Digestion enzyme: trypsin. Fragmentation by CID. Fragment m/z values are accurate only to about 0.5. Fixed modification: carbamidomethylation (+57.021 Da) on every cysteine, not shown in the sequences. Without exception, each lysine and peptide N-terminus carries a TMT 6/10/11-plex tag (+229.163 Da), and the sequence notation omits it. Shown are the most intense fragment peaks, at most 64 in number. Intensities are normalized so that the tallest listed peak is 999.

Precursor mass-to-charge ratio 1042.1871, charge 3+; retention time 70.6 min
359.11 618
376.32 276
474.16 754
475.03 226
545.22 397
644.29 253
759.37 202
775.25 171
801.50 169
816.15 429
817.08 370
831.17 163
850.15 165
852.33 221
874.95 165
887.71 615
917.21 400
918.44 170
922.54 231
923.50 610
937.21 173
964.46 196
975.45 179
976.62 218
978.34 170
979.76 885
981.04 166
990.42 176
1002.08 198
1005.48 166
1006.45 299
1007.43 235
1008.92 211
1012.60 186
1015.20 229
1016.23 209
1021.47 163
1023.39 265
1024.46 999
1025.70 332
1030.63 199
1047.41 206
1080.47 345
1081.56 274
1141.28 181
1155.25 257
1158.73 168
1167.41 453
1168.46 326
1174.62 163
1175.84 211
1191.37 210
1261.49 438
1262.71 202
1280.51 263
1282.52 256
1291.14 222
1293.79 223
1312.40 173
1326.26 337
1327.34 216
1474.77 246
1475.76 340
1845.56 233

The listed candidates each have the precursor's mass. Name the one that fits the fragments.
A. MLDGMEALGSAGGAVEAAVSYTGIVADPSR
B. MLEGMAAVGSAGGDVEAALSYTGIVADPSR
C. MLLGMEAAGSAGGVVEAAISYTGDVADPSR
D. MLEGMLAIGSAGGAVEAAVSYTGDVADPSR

C - MLLGMEAAGSAGGVVEAAISYTGDVADPSR. Count of matched b and y ions: 6 for A, 10 for B, 17 for C and 13 for D.

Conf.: near certain
Assigned peaks: 979.76 b19++; 474.16 y4 or b2; 359.11 y3; 887.71 b17++; 1167.41 y11; 1261.49 b11; 816.15 y8; 917.21 y9; 545.22 y5; 1080.47 y10; 1475.76 b29++; 1326.26 b26++ or y28++; 1168.46 y11 isotope; 1081.56 y10 isotope; 1023.39 b20++; 1280.51 y12; 1155.25 b22++; 644.29 y6 or b4; 1474.77 b14; 1291.14 b25++; 852.33 b16++; 1175.84 y25++; 759.37 y7; 975.45 b7; 775.25 b5; 1174.62 b23-H2O++